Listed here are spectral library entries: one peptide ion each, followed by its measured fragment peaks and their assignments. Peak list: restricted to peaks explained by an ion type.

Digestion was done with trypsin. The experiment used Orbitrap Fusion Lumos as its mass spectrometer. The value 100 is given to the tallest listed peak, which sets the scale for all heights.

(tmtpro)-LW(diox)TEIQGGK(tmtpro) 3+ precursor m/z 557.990
226.163	6	y1^2+
231.098	6	TE internal
254.674	9	y2^2+
305.214	18	whole tag
390.303	7	a1
418.298	40	b1
451.319	42	y1
508.341	26	y2
565.361	88	y3
608.373	7	a2
636.367	42	b2
676.392	31	y4-17
693.423	20	y4
709.414	8	a3
719.401	10	b3-18
737.415	40	b3
838.461	20	a4
848.444	9	b4-18
866.454	100	b4
979.543	10	b5
Probability correct: 0.90

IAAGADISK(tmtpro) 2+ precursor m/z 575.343
157.133	9	a2
185.128	25	b2
200.102	13	AAG internal
201.123	3	IS internal
244.092	8	GAD internal
256.165	6	b3
271.139	10	AAGA internal
305.215	4	whole tag
313.186	6	b4
315.129	26	AGAD internal
451.319	42	y1
471.256	4	a6
474.274	1	y7-18^2+
481.238	3	b6-18
499.251	7	b6
520.340	2	y2-18
538.351	100	y2
633.424	1	y3-18
651.435	30	y3
766.461	30	y4
837.501	6	y5
894.520	14	y6
965.556	9	y7
Probability correct: 0.99

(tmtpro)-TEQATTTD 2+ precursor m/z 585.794
235.093	42	y2
406.261	40	b1
535.305	80	b2
635.369	20	a3
663.366	100	b3
734.400	100	b4
817.437	26	b5-18
835.450	34	b5
936.495	21	b6
Probability correct: 0.99